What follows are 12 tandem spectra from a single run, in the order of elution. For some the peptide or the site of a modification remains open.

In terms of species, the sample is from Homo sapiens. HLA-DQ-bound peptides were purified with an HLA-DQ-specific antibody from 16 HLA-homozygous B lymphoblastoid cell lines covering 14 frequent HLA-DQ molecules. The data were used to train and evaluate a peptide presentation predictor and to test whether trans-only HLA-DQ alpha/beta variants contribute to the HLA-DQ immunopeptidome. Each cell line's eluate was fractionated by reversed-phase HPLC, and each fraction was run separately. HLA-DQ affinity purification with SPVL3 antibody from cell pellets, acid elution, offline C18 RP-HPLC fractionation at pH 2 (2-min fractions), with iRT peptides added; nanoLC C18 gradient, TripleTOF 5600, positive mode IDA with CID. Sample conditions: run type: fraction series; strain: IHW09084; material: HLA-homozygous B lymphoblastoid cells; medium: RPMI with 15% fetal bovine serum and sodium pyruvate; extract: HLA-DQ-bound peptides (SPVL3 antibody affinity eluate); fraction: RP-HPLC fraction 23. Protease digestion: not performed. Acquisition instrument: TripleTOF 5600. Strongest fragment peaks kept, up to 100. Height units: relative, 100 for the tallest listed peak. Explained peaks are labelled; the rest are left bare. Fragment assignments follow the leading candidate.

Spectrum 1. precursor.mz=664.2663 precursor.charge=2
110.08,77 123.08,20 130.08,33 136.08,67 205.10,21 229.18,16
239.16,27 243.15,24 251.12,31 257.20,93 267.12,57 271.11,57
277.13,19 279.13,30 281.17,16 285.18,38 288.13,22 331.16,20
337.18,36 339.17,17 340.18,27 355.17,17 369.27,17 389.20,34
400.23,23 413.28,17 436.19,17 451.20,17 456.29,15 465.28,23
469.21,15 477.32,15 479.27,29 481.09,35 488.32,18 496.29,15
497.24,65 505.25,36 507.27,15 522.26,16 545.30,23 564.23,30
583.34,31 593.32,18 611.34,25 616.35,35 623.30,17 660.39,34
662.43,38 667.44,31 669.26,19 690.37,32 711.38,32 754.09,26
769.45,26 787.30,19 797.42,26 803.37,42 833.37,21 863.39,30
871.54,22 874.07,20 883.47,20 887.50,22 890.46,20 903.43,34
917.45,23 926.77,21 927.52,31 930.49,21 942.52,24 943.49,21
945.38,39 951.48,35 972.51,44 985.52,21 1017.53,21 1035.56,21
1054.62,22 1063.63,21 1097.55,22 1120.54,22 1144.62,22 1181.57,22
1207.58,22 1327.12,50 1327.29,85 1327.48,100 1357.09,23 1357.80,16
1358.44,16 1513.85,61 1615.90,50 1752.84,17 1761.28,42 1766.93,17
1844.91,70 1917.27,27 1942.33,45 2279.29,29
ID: unidentified

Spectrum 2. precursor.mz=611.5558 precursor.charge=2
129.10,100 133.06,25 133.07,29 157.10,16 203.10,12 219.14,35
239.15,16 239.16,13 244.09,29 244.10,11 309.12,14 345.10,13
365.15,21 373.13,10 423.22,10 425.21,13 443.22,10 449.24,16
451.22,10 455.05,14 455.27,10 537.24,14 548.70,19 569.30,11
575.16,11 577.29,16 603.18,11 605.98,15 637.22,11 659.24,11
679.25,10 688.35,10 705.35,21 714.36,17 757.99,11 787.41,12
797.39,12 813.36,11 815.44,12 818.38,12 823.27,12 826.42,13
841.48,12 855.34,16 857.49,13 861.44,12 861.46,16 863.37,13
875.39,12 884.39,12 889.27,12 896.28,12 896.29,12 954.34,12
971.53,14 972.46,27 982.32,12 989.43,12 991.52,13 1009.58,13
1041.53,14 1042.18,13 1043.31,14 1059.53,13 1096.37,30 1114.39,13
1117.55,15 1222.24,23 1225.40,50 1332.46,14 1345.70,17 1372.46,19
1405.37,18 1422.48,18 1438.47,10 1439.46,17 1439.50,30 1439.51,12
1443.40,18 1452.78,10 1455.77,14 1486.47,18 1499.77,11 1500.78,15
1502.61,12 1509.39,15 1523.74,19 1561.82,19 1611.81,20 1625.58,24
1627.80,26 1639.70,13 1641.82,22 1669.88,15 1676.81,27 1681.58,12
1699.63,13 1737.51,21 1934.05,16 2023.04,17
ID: no peptide assigned

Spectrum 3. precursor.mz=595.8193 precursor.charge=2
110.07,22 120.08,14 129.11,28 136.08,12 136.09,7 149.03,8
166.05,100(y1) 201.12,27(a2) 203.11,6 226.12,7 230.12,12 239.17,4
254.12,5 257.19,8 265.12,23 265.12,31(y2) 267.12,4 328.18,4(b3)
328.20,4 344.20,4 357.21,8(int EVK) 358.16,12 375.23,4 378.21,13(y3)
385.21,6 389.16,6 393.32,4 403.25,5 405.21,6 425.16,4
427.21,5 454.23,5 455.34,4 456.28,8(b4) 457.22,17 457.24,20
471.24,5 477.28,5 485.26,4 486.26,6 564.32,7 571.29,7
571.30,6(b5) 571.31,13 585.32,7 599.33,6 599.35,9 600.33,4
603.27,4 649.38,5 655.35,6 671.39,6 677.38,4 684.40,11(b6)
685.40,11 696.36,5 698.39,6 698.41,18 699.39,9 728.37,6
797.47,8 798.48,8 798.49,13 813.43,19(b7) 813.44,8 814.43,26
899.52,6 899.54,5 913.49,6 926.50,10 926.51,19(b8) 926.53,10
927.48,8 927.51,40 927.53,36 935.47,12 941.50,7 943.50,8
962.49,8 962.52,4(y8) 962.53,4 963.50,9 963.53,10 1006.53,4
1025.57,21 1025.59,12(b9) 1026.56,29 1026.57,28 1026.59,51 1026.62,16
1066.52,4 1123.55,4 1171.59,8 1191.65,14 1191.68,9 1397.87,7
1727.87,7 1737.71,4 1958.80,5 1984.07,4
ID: VEVKDIELVM(+15.99) (probable)
Monoisotopic mass: 1189.6264 Da
Precursor mass error: -2.0 ppm
Intensity explained: 23%

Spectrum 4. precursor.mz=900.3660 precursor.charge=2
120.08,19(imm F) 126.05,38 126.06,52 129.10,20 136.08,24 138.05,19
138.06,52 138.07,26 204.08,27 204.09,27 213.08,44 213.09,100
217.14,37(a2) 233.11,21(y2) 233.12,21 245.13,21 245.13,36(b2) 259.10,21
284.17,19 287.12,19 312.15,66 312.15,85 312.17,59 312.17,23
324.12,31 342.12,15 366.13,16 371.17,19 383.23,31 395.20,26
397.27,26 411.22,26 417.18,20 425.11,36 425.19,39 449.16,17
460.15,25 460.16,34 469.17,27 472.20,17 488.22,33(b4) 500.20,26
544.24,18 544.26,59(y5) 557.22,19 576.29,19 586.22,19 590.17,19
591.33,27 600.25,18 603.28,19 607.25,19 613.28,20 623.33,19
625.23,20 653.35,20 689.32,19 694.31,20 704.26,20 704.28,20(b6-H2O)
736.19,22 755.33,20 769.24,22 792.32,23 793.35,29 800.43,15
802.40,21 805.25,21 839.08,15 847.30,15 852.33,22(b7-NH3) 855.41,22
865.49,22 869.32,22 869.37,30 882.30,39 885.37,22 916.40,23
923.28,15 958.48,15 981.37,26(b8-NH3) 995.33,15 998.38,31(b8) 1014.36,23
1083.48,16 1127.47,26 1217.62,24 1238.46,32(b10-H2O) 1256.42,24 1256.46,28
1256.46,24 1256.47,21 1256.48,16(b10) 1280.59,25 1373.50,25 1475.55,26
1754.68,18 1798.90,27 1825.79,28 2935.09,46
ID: MIENSM(+15.99)FEEEPDVVD (probable)
Monoisotopic mass: 1798.7277 Da
Precursor mass error: -5.7 ppm
Intensity explained: 13%
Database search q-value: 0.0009

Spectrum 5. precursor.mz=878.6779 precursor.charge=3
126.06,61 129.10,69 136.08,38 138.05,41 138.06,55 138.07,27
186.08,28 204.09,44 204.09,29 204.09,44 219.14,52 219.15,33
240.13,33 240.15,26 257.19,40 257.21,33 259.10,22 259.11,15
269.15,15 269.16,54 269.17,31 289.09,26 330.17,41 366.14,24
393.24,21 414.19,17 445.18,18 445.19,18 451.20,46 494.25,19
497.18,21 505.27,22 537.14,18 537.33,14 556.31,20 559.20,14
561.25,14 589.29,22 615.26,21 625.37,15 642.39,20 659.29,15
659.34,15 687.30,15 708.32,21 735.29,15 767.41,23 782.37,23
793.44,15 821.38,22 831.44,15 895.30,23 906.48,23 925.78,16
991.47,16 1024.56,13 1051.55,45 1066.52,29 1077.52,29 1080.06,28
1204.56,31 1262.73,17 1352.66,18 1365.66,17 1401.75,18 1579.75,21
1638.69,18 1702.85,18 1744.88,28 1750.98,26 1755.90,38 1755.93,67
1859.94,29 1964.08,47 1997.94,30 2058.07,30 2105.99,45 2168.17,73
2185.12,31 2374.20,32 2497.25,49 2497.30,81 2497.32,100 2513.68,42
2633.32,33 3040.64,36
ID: unknown

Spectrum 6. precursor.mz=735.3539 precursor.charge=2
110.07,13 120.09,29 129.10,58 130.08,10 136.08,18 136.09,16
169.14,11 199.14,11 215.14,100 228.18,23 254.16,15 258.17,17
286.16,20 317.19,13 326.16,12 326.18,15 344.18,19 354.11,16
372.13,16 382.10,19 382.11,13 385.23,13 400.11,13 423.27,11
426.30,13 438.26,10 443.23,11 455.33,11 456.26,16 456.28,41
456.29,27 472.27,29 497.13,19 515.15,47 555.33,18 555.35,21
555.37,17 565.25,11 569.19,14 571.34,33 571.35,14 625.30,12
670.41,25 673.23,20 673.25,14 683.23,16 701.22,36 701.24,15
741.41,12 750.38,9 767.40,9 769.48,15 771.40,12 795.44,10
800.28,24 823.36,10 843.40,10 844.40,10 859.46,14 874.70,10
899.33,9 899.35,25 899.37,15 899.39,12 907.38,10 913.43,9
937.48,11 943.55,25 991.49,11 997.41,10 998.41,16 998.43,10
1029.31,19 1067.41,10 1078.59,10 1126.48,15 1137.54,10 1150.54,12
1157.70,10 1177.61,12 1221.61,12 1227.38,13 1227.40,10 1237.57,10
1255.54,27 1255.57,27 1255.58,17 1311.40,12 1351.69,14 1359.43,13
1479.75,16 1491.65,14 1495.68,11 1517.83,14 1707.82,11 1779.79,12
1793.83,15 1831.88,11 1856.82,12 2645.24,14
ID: no peptide assigned

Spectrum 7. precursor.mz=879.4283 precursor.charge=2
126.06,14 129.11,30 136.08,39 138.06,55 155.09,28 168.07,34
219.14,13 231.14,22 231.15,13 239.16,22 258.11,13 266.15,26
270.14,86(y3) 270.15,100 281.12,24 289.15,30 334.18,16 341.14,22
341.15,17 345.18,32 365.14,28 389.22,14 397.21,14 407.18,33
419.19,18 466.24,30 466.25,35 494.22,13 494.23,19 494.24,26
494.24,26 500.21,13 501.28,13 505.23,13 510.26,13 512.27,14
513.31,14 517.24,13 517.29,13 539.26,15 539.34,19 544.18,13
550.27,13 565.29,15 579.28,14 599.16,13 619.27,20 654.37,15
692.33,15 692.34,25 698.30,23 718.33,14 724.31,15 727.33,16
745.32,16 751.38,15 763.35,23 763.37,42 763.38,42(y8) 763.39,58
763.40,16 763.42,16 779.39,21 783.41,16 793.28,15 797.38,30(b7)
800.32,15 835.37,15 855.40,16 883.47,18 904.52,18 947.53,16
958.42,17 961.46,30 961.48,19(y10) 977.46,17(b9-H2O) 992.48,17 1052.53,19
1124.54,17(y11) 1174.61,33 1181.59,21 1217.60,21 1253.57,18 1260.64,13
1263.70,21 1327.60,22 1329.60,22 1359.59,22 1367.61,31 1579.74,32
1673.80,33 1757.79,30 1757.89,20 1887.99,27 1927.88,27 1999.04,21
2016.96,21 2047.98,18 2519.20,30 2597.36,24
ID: VAVNSYYPTPPAPMPGP (probable)
Monoisotopic mass: 1756.8494 Da
Precursor mass error: -4.2 ppm
Intensity explained: 9%
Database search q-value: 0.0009

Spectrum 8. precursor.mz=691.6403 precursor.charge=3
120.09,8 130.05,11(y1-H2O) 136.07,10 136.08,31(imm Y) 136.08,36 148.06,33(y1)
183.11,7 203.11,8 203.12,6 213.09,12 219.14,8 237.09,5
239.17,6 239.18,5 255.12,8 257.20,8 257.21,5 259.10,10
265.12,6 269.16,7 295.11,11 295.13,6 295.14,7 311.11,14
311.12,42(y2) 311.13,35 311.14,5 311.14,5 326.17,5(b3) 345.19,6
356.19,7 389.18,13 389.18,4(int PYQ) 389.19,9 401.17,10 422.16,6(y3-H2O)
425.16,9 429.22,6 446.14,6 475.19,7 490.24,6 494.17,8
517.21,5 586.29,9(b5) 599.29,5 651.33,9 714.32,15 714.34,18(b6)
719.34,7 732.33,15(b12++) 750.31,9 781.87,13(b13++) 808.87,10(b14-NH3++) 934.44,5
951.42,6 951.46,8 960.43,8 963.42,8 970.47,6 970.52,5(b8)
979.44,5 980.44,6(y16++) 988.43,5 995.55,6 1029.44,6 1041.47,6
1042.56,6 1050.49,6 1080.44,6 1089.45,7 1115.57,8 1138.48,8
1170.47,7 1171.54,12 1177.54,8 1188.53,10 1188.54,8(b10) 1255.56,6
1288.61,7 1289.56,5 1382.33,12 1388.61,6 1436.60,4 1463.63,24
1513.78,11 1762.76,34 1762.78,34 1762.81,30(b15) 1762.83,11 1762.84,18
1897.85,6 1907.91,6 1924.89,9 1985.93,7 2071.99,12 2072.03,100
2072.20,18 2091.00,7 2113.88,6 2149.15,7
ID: LPDPYQKQCDQFVAEYE (probable)
Monoisotopic mass: 2071.9197 Da
Precursor mass error: -9.9 ppm
Intensity explained: 22%
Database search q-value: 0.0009

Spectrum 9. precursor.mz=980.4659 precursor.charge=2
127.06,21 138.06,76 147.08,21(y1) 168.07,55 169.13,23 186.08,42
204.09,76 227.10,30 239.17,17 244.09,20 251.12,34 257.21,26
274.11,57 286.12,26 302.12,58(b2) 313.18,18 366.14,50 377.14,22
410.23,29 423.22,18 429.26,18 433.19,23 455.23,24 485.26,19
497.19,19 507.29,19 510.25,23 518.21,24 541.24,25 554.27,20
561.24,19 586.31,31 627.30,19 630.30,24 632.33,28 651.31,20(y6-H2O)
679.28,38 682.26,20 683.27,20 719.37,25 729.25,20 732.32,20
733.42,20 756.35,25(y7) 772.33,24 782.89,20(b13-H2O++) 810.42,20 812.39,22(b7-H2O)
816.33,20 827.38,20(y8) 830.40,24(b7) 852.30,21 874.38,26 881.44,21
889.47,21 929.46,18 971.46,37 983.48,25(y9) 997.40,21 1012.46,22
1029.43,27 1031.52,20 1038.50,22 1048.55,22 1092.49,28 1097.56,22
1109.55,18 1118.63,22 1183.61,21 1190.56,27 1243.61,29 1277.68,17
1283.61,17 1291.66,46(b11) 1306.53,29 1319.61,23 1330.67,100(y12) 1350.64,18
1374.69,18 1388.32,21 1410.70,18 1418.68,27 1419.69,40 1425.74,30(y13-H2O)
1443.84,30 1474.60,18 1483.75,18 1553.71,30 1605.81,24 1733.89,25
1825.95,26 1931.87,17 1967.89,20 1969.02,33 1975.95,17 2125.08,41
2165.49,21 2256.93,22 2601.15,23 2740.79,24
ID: DWSQLSIFRASKYSGSQ (probable)
Monoisotopic mass: 1958.9486 Da
Precursor mass error: -16.0 ppm
Intensity explained: 15%
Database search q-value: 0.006

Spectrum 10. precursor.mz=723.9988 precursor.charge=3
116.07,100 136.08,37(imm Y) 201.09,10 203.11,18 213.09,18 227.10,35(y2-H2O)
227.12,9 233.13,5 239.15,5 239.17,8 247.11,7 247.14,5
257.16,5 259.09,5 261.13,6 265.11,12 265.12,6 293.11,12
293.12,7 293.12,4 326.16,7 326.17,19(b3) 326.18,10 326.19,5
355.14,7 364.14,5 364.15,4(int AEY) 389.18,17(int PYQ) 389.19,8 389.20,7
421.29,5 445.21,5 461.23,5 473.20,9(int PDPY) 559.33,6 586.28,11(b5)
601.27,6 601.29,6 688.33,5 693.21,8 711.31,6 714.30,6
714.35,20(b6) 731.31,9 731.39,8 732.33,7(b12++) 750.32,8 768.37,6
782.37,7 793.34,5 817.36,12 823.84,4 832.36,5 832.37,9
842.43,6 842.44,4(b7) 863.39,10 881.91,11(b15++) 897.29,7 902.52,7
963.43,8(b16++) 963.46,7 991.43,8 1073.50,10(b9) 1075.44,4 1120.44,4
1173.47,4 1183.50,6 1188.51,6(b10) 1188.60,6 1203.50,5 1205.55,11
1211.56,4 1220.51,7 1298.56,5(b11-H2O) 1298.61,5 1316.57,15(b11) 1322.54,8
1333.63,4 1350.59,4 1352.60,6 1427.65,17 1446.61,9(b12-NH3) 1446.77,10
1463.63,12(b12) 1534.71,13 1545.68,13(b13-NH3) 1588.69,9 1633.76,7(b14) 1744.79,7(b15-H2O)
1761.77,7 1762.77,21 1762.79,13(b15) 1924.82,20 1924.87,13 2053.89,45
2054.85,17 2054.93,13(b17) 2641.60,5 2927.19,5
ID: LPDPYQKQCDQFVAEYEP (confident)
Monoisotopic mass: 2168.9725 Da
Precursor mass error: +1.0 ppm
Intensity explained: 28%
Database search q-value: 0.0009

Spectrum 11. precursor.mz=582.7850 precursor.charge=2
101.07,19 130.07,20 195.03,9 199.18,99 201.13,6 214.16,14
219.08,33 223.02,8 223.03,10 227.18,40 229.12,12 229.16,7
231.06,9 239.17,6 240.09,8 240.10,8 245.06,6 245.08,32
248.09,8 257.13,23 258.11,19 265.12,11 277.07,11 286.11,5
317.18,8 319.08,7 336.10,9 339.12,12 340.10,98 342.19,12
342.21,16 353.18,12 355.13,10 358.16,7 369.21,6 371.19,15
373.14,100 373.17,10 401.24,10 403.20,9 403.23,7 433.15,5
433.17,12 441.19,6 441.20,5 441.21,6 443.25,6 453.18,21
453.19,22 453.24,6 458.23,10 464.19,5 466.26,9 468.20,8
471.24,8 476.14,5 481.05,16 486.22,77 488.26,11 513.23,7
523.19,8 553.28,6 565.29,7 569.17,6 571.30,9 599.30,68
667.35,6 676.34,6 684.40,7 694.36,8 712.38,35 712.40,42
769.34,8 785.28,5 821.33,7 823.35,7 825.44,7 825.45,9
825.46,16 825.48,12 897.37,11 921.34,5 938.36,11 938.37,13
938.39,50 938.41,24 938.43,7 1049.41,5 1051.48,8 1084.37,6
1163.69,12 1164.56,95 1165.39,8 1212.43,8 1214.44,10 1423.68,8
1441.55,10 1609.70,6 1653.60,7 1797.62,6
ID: unknown

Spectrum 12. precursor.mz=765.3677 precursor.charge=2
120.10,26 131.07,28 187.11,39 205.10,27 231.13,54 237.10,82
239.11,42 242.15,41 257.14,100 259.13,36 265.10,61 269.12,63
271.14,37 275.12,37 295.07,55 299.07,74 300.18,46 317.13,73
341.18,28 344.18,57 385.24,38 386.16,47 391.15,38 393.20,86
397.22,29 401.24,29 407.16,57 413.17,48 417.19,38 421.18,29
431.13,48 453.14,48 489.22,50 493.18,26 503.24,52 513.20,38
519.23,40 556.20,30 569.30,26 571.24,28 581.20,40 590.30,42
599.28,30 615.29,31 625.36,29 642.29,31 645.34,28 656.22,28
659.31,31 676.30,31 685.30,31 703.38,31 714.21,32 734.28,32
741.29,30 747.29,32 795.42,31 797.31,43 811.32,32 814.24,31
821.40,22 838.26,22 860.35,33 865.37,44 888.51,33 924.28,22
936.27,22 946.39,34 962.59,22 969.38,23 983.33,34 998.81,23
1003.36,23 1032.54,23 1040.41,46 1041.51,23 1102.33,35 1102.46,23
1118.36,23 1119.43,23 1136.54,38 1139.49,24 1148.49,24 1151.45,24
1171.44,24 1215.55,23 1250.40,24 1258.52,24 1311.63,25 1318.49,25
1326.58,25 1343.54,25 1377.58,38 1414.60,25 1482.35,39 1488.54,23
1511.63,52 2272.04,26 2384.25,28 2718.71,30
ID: no confident match